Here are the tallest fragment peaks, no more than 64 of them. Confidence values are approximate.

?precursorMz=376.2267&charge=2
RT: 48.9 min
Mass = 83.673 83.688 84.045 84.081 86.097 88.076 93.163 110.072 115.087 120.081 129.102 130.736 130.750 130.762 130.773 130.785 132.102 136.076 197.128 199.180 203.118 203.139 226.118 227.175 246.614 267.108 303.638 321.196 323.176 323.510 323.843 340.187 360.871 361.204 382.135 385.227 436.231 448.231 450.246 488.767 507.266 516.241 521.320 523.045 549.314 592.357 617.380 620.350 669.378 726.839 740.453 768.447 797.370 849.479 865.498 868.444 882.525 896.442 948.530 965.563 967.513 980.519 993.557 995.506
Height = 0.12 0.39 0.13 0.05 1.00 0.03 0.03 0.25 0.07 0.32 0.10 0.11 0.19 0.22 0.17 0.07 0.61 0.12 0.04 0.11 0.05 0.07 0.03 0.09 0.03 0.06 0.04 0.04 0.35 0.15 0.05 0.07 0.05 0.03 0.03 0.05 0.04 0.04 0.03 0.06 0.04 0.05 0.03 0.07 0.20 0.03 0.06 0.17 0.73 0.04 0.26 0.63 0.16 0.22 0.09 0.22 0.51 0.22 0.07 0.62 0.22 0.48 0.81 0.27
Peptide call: ILANHAI (0.50); else LAHAGVAL (0.10)
Another sequence also explains some of the peaks.
Observed mass: 750.439 Da
Peak identities (top candidate): imm. L/I = 86.097; y1 = 132.102; imm. H = 110.072; b5 = 549.314; b6 = 620.350; a2 = 199.180; b2 = 227.175; y2 = 203.139; y4-H2O = 436.231; a5 = 521.320; a6 = 592.357
Probably co-isolated: RLDQRVPQI (3+), giving b5 = 669.378; b6 = 768.447; b7 = 865.498; b8 = 993.557

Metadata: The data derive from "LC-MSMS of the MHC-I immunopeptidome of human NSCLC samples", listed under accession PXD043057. The sample derives from Homo sapiens. Conditions of this sample: material: lung tumor tissue; clinical group: non-small cell lung carcinoma; extract: MHC class I immunoprecipitation (W6/32), eluted peptides. Undigested sample; no protease applied. Recorded on orbitrap.